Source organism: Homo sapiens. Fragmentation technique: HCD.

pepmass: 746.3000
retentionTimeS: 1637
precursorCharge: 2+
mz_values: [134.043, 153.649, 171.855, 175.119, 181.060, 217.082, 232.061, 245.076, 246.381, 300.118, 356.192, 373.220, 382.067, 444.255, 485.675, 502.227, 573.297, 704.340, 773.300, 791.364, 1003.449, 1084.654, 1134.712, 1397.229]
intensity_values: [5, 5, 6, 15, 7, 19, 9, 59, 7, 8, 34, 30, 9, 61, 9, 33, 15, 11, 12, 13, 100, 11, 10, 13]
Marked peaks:
175.119 y1
217.082 a2
245.076 b2
300.118 int PDS
356.192 y3-NH3
373.220 y3
444.255 y4
502.227 y9 2+
573.297 y5
704.340 y6
791.364 y7
1003.449 y9
Match: DEEDPDSMEAPTR, probability 0.99
PTMs: none; Matched intensity: 80%; Precursor neutral mass: 1490.585 Da; Residues the ladder does not order: D1-E2, E3-D4, P5-D6, P11-T12